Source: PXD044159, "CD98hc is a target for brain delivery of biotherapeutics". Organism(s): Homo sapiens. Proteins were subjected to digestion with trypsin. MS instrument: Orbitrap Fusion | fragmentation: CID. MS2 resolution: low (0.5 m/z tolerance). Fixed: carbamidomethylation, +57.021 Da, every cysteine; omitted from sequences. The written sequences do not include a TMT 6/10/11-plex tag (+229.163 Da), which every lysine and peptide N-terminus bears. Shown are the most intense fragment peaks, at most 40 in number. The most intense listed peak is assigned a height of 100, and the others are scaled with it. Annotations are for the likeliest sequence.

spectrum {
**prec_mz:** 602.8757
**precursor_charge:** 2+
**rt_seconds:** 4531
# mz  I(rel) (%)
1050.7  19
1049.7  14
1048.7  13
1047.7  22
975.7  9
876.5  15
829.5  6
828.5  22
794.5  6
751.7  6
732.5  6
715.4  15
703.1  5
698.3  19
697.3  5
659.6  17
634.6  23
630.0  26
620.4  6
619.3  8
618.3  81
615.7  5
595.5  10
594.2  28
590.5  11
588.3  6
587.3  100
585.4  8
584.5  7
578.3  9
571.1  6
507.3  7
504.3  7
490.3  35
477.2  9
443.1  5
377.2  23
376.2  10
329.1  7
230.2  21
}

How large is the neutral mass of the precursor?
M = (m/z − 1.00728) × 2 = 1203.737 Da.

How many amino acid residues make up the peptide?
7 residues long.

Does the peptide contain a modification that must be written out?
Nope.

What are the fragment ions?
y1	376.2
b1	377.2
y3 or b2	490.3
y4	587.3
y4 M+1	588.3
a3	590.5
precursor-H2O++	594.2
b3	618.3
b3 M+1	619.3
b4-NH3 or y5-NH3	698.3
y5 or b4	715.4
y6	828.5
b6	829.5

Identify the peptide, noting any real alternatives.
1. FLQPGGK - firm

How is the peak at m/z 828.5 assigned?
That's y6 at m/z 828.5, in other words the last 6 residues (LQPGGK), charge 1+.

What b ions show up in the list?
b1, b3 and b6.